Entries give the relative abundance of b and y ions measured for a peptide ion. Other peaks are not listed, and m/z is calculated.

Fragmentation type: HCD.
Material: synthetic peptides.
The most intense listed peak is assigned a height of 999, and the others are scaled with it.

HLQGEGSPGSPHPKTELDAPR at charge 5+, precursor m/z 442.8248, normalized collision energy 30
175.119 73 y1
190.108 53 b3^2
251.150 469 b2
272.172 107 y2
283.140 61 b5^2
343.209 433 y3
379.209 79 b3
436.230 479 b4
458.236 245 y4
465.256 46 y8^2
501.263 999 y14^3
513.783 447 y9^2
530.274 97 y15^3
547.266 43 b16^3
565.273 131 b5
571.320 116 y5
582.312 110 y10^2
622.294 239 b6
623.303 62 b18^3
630.838 160 y11^2
674.354 53 y12^2
700.362 65 y6
702.865 430 y13^2
751.392 266 y14^2
801.410 272 y7
1026.558 264 y9

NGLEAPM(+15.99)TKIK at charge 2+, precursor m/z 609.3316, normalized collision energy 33
147.113 197 y1
172.072 858 b2
260.197 132 y2
285.156 844 b3
367.217 111 y6^2
388.292 58 y3
402.736 73 y7^2
414.198 171 b4
467.257 42 y8^2
485.235 47 b5
489.340 83 y4
523.799 91 y9^2
552.310 135 y10^2
636.375 55 y5
733.428 999 y6
804.465 654 y7
933.507 819 y8
1046.591 84 y9
1071.550 40 b10
1103.613 40 y10

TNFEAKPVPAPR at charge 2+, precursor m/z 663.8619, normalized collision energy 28
175.119 16 y1
216.098 186 b2
272.172 29 y2
343.209 11 y3
346.174 13 b6^2
363.166 117 b3
382.742 17 y7^2
418.261 16 y8^2
440.262 175 y4
482.782 30 y9^2
492.209 126 b4
539.330 14 y5
556.317 195 y10^2
563.246 123 b5
613.338 61 y11^2
636.383 999 y6
691.341 35 b6
764.478 177 y7
788.394 12 b7
835.515 209 y8
887.462 58 b8
1055.552 22 b10
1111.626 74 y10
1152.605 10 b11

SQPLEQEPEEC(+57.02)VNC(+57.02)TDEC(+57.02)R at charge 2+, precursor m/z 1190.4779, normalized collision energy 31
175.119 132 y1
216.098 620 b2
313.151 221 b3
335.150 274 y2
426.235 192 b4
464.192 375 y3
555.277 261 b5
579.219 130 y4
680.267 248 y5
683.336 189 b6
784.792 158 y12^2
812.378 441 b7
840.297 301 y6
913.343 25 y14^2
954.340 602 y7
977.864 23 y15^2
1053.409 218 y8
1082.933 999 y17^2
1167.516 17 b10
1213.439 296 y9
1342.482 164 y10
1471.525 20 y11
1568.577 843 y12
1697.620 94 y13
1825.679 19 y14

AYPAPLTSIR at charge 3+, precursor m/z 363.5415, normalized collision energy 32
175.119 614 y1
235.108 267 b2
288.203 138 y2
332.160 217 b3
343.713 366 y6^2
375.235 161 y3
379.232 65 y7^2
403.198 139 b4
476.283 999 y4
500.250 40 b5
589.367 500 y5
686.420 596 y6
757.457 128 y7

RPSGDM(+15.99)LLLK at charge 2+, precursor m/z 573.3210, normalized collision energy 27
147.113 624 y1
254.161 72 b2
260.197 652 y2
330.642 81 b6^2
373.281 128 y3
387.184 291 b7^2
443.726 325 b8^2
495.270 17 y9^2
500.268 177 b9^2
513.242 345 b5
633.400 232 y5
660.277 186 b6
773.361 657 b7
886.445 999 b8
892.481 20 y8
989.534 140 y9
999.529 694 b9

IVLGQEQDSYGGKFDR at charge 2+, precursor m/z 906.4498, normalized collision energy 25
175.119 164 y1
213.160 211 b2
290.146 29 y2
326.244 31 b3
437.214 102 y3
622.331 37 y5
679.352 136 y6
743.831 390 y13^2
800.374 999 y14^2
842.416 131 y7
849.908 142 y15^2
883.452 50 b8
929.448 230 y8
1044.474 134 y9
1172.533 204 y10
1301.576 193 y11
1486.656 243 y13
1599.740 128 y14
1637.781 79 b15